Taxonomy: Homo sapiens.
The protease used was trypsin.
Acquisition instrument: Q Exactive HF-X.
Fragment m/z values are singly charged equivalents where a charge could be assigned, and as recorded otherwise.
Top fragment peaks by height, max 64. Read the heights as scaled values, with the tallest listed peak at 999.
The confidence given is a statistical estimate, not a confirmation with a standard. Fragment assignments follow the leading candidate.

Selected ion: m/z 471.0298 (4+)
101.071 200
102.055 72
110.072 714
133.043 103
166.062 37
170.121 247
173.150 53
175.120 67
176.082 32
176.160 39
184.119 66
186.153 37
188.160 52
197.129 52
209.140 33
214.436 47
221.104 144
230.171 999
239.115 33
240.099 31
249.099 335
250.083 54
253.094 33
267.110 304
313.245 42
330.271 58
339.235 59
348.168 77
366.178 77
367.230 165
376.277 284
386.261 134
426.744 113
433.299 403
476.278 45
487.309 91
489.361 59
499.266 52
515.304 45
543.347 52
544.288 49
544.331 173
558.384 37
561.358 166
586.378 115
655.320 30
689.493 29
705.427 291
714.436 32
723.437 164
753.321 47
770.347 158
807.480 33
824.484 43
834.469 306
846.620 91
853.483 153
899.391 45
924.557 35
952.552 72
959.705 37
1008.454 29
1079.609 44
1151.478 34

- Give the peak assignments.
  376.277 [y1] | 433.299 [y2] | 561.358 [y3] | 267.110 [b2] | 366.178 [b3] | 723.437 [b4] | 426.744 [b5^2] | 476.278 [b6^2] | 1079.609 [b7] | 543.347 [y3-18] | 544.331 [y3-17] | 249.099 [b2-18] | 348.168 [b3-18] | 705.427 [b4-18] | 834.469 [b5-18] | 102.055 [a1] | 239.115 [a2] | 487.309 [internal-K[TMT6plex]E] | 586.378 [internal-VK[TMT6plex]E] | 714.436 [internal-K[TMT6plex]EVQ] | 101.071 [Q immonium] | 110.072 [H immonium] | 230.171 [whole tag]

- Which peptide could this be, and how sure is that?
  EHVK[TMT6plex]EVQQLQGK[TMT6plex]
P(correct): 0.99

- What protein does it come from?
  Ribosome-binding protein 1 (RRBP1, Q9P2E9), residues 768 to 779.

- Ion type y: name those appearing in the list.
  y1, y2 and y3.

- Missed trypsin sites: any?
  The chain stayed uncut after K4, which makes 1.

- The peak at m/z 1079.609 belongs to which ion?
  That peak, m/z 1079.609, is b7: the first 7 residues (EHVKEVQ), charge 1+.